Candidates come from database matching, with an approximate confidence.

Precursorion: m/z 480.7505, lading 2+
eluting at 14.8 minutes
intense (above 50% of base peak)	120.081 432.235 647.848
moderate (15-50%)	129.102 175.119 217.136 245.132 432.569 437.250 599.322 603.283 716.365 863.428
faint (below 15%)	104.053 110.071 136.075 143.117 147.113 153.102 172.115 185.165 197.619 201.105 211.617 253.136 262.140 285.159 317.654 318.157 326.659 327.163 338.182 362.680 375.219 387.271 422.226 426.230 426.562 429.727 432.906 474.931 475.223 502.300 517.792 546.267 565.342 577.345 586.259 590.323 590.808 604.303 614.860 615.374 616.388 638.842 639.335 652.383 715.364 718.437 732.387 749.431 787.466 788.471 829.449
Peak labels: y_1 175.119, y_4 475.223, y_5 603.283, y_6 716.365, y_7 829.449, b_2 245.132, y_5-NH3 586.259, a_2 217.136, imm. M 104.053
Rank 1: MLIQNADR
Match probability: 99%
Modifications: none | Molecular formula: C39H69N13O13S | Monoisotopic mass: 959.4859 Da | Error: +0.6 ppm | Share of listed intensity explained: 20% | Bonds covered: 5 of 7 | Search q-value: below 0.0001 | Protein match: Exopolysaccharide biosynthesis polyprenyl glycosylphosphotransferase (Amuc_0968, B2UQR5) | Position in protein: 1-8 | Protein's organism: Akkermansia muciniphila | Measured neutral mass: 959.486 Da
Looks chimeric with: RAGHTEATIDLVR, charge 3, m/z 480.26; its peaks: y_3 387.271, b_4 422.226, y_4 502.300, y_7 787.466

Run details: The sample is from Akkermansia muciniphila ATCC BAA-835. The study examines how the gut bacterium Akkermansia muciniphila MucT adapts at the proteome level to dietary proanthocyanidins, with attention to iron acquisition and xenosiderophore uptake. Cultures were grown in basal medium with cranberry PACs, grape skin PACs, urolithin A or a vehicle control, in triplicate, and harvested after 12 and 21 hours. Recorded for this sample: strain: MucT (ATCC BAA-835); material: cells; medium: basal medium; treatment: vehicle control; time: 21 h. Digestion enzyme: trypsin. Spectra were recorded on Orbitrap Exploris 480 using HCD fragmentation.